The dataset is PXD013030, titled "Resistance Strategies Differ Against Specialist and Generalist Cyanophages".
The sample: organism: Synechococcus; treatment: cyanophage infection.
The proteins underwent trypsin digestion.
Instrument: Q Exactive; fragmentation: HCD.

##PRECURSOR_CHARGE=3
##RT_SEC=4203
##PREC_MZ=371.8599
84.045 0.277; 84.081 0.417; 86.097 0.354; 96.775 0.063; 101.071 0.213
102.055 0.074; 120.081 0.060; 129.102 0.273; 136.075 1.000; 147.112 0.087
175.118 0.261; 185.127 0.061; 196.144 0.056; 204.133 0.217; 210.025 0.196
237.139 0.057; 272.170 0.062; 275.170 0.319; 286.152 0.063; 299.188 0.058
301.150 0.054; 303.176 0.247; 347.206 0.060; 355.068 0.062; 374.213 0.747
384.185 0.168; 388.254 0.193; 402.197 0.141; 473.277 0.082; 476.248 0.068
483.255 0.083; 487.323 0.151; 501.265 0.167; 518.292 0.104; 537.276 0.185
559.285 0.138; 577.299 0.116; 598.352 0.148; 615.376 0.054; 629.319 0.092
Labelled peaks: 175.118 (y1 +R), 303.176 (y2 +Q), 374.213 (y3 +A), 537.276 (y4 +Y), 384.185 (y6^2+ +ET), 347.206 (b3 +KFA), 476.248 (b4 +E), 577.299 (b5 +T), 286.152 (y2-NH3), 559.285 (b5-H2O), 84.045 (E-H2O immonium), 84.081 (K-NH3 immonium), 101.071 (Q immonium), 102.055 (E immonium), 120.081 (F immonium), 136.075 (Y immonium)
Assignment: KFAETYAQR - near certain
Modified residues: none | Formula: C50H76N14O15 | Theoretical neutral mass: 1112.5615 Da | Precursor mass error: -3.2 ppm | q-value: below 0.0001
Likely co-fragmented peptide: KGDTVQVIAGK/3 at m/z 372.55, with 147.112 (y1), 204.133 (y2), 275.170 (y3), 301.150 (b3), 388.254 (y4), 402.197 (b4), 487.323 (y5), 501.265 (b5), 615.376 (y6), 629.319 (b6)